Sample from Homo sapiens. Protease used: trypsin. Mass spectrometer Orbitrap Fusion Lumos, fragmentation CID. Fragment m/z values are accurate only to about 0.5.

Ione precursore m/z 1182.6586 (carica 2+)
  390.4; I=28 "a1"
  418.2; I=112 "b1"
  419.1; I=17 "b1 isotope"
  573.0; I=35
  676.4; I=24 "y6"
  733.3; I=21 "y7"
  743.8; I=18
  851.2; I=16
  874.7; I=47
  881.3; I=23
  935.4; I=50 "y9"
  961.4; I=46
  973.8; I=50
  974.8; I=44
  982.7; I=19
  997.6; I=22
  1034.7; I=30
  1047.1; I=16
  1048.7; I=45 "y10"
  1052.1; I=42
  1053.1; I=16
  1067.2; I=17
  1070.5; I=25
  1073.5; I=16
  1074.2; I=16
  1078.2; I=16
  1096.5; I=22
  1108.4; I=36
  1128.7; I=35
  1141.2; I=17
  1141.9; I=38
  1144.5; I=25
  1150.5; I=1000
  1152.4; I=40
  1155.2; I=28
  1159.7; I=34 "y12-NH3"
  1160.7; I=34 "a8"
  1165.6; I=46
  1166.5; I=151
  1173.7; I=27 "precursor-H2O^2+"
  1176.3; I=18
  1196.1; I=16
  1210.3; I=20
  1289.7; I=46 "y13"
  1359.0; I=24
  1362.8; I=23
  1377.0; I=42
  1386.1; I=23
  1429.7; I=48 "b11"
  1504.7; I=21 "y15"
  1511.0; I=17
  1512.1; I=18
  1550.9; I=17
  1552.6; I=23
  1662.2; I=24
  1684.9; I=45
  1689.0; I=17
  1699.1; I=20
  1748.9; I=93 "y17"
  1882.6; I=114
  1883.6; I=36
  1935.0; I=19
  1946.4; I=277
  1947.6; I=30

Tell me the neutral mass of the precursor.
Taking the proton mass 1.00728 off the m/z and then multiplying by 2 gives 2363.303 Da.

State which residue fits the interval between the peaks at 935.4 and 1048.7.
The interval measures 113.3 and matches leucine or isoleucine (L/I), residue mass 113.1.

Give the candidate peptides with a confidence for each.
[+304.2071]-LPTPM[+15.9949]QSLGAITTGTSTIVR (99%)

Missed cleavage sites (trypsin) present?
Zero.

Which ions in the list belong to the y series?
y6, y7, y9, y10, y13, y15 and y17.

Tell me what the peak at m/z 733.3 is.
Ion y7 is the peak at m/z 733.3: the last 7 residues (GTSTIVR), charge 1+.

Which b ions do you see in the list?
b1 and b11.